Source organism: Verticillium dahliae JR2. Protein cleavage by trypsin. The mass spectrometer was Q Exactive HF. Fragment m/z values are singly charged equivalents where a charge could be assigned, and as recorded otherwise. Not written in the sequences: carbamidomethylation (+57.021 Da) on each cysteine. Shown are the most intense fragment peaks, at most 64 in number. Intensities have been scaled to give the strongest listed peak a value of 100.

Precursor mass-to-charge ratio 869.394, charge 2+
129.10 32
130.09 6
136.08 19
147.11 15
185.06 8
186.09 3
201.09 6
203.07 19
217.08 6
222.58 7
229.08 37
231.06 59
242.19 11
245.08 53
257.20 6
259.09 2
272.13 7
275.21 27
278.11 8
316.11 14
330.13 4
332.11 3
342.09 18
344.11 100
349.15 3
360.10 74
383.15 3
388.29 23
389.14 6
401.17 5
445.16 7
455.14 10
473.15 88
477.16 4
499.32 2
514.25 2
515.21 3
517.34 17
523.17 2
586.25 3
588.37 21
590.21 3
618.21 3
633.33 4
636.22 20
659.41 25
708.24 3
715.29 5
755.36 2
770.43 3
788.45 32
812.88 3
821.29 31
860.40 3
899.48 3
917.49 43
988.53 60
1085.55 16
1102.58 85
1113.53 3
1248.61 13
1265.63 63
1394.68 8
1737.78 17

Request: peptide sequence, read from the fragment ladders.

Precursor neutral mass is 1736.773 Da (m/z 869.394, charge state 2+).

y ladder from the C-terminus, baseline water + proton = 19.018:
y1 147.11: +128.09 = K
y2 275.21: +128.10 = K
y3 388.29: +113.08 = L/I
y4 517.34: +129.05 = E
y5 588.37: +71.03 = A
y6 659.41: +71.04 = A
y7 788.45: +129.04 = E
y8 917.49: +129.04 = E
y9 988.53: +71.04 = A
y10 1102.58: +114.05 = N
y11 1265.63: +163.05 = Y
y12 1394.68: +129.05 = E
Final y -> MH+: 343.10 = a gap of unknown composition

Beginning at a proton (1.007), read the b ions from the N-terminus:
b2 229.08: +228.07 = perhaps N + N
b3 344.11: +115.03 = D
b4 473.15: +129.04 = E
b5 636.22: +163.07 = Y
b7 821.29: +185.07 = a gap, perhaps A + N, or G + Q

These steps get as far as <gap 228.07>DEYNAEEAAELKK, leaving the gaps open. I and L are not distinguished.

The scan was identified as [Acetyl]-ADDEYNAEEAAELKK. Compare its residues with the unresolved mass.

228.07 = [Acetyl]-AD (calculated 228.075)
Whole peptide: calculated 1736.774 Da, measured 1736.773.

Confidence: 99%
Interpreted peaks: 129.10 is y1-H2O+ | 130.09 is y1-NH3+ | 136.08 is imm. Y | 147.11 is y1+ | 186.09 is NA internal | 201.09 is a2+ | 203.07 is DD-CO internal | 217.08 is DE-CO internal | 229.08 is b2+ | 231.06 is DD internal | 242.19 is LK internal | 245.08 is DE internal | 257.20 is y2-H2O+ | 259.09 is EE internal | 272.13 is EAA internal | 275.21 is y2+ | 278.11 is YN internal | 316.11 is a3+ | 330.13 is AEE internal | 342.09 is DDE-H2O internal | 344.11 is b3+ | 349.15 is YNA internal | 360.10 is DDE internal | 388.29 is y3+ | 401.17 is AEEA internal | 445.16 is a4+ | 455.14 is b4-H2O+ | 473.15 is b4+ | 499.32 is y4-H2O+ | 517.34 is y4+ | 523.17 is DDEY internal | 588.37 is y5+ | 618.21 is b5-H2O+ | 633.33 is y11++ | 636.22 is b5+ | 659.41 is y6+ | 755.36 is y13++ | 770.43 is y7-H2O+ | 788.45 is y7+ | 812.88 is y14++ | 821.29 is b7+ | 899.48 is y8-H2O+ | 917.49 is y8+ | 988.53 is y9+ | 1085.55 is y10-NH3+ | 1102.58 is y10+ | 1248.61 is y11-NH3+ | 1265.63 is y11+ | 1394.68 is y12+ | 1737.78 is prec+